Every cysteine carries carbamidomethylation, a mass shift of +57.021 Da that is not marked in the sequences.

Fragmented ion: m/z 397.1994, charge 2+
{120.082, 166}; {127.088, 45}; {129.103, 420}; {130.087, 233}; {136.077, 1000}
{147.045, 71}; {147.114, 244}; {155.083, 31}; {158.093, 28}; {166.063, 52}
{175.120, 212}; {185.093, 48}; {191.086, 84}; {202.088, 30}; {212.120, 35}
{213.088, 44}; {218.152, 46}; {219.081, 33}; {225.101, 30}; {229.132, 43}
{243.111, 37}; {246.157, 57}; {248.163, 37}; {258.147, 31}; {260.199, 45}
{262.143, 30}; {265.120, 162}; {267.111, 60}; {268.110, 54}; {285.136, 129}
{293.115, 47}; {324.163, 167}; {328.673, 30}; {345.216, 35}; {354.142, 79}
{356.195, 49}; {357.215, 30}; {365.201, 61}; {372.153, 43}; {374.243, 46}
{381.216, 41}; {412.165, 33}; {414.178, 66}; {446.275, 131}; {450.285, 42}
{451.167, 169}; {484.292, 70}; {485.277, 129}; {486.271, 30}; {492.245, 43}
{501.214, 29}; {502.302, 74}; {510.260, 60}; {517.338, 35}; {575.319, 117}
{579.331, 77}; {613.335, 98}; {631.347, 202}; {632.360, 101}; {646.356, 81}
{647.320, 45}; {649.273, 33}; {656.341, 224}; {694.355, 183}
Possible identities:
* M(ox)AESIAR, 0.90
Modifications: oxidation on M1
Molecular formula: C31H56N10O12S
Calculated monoisotopic mass: 792.3800 Da
Precursor mass error: +5.4 ppm
Bond coverage: 5 of 6
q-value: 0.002
Neutral mass: 792.384 Da
What each peak is:
  155.083 b2-CH4SO
  158.093 y1-NH3
  175.120 y1
  191.086 a2
  219.081 b2
  229.132 y2-NH3
  246.157 y2
  365.201 precursor-CH4SO++
  446.275 y4
  575.319 y5
  646.356 y6

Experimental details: The sample is from Arabidopsis thaliana. Enzyme used for proteolysis: trypsin. The instrument was Q Exactive.